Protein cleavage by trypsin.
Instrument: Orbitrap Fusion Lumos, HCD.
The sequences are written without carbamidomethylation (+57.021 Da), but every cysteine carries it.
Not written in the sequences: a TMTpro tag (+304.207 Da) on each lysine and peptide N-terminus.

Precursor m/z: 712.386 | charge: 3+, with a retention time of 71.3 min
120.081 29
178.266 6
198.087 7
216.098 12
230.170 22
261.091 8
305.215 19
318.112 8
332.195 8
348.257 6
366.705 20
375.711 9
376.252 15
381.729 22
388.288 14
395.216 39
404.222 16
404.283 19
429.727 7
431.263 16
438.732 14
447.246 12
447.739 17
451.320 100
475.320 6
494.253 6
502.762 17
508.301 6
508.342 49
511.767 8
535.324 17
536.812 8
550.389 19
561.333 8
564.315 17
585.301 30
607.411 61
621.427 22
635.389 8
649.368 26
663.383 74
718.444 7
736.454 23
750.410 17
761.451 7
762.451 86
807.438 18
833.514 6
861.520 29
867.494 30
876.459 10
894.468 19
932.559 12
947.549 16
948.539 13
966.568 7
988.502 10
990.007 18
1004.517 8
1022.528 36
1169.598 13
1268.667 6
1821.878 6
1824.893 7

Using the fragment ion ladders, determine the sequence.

Precursor: m/z 712.386; charge: 3+; neutral mass: 2134.136 Da.

Starting from water plus a proton (19.018), the y series reads from the C-terminus:
y1 451.320: +432.302 = K(+304.21)
y2 550.389: +99.069 = V
y3 607.411: +57.022 = G
y4 736.454: +129.043 = E
y5 867.494: +131.040 = M
y6 966.568: +99.074 = V
Last y ion to whole peptide (MH+): 1168.58 = a gap, not read here

b ladder as read from the N-terminus, with a proton (1.007) as the base:
b1 404.283: +403.276 = V with the terminal +304.21
b2 535.324: +131.041 = M
b3 649.368: +114.044 = N
b4 750.410: +101.042 = T
b5 807.438: +57.028 = G
b6 894.468: +87.030 = S
b7 1022.528: +128.060 = Q
b8 1169.598: +147.070 = F
b9 1268.667: +99.069 = V

The matched peptide is VMNTGSQFVMEGVK, calculated mass 2134.141 Da.

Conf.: firm
Peaks accounted for: 120.081 (immonium F), 305.215 (tag ion), 318.112 (internal-MEG), 404.283 (b1), 451.320 (y1), 535.324 (b2), 550.389 (y2), 607.411 (y3), 649.368 (b3), 718.444 (y4-H2O), 736.454 (y4), 750.410 (b4), 807.438 (b5), 867.494 (y5), 876.459 (b6-H2O), 894.468 (b6), 966.568 (y6), 1004.517 (b7-H2O), 1022.528 (b7), 1169.598 (b8), 1268.667 (b9)